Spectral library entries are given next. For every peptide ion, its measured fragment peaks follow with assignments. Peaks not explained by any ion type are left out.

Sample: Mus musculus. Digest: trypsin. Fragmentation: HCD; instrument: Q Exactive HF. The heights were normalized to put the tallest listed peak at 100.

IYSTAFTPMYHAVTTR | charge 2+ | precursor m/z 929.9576
120.0806 8 F immonium
136.0751 36 Y immonium
173.0917 1 internal-TA
175.1189 9 y1
219.1118 2 internal-AF
221.1272 1 internal-FT-CO
231.1123 1 internal-FT-H2O
242.1129 12 internal-STA-H2O
249.1230 5 internal-FT
249.1587 38 a2
251.1009 2 internal-YS
260.1222 7 internal-STA
276.1668 2 y2
277.1532 22 b2
302.1502 2 internal-TAF-H2O
320.1587 6 internal-TAF
334.1385 10 internal-YST-H2O
346.1740 4 b3-H2O
352.1509 1 internal-YST
364.1852 6 b3
373.2062 2 internal-AVTT
377.2133 9 y3
407.1904 4 internal-STAF
423.1848 5 internal-YSTA
447.2191 5 b4-H2O
476.2779 6 y4
518.2560 2 b5-H2O
536.2697 2 b5
538.2688 11 y9^2+
547.3179 8 y5
588.7934 4 y10^2+
600.2568 2 internal-PMYHA
684.3712 12 y6
699.3246 2 internal-PMYHAV
847.4344 8 y7
978.4716 4 y8
1058.5045 5 y9-NH3
1075.5298 100 y9
1176.5774 39 y10
1305.6359 2 y11-H2O
1306.6150 2 y11-NH3
1323.6477 35 y11
1394.6830 17 y12
1495.7214 7 y13
1582.7662 14 y14
Confidence in the match: very strong

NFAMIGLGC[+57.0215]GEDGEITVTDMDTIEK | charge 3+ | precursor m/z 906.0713
120.0806 29 F immonium
129.1016 31 y1-H2O
130.0863 12 y1-NH3
147.1129 20 y1
228.1331 18 internal-GLG
234.1226 25 a2
258.1432 11 y2-H2O
262.1178 61 b2
276.1548 17 y2
302.0971 11 internal-GED
326.1707 19 internal-EIT-H2O
333.1507 100 b3
344.1793 12 internal-EIT
348.1227 5 internal-TDM
389.2389 14 y3
463.1460 11 internal-TDMD
464.1953 33 b4
490.2872 26 y4
577.2878 17 b5
605.3144 7 y5
617.2723 6 b6-NH3
634.3002 15 b6
730.3598 5 b7-NH3
736.3529 23 y6
747.3784 7 b7
851.3763 29 y7
952.4236 94 y8
1051.4957 37 y9
1152.5354 60 y10
1265.6184 15 y11
Confidence in the match: very strong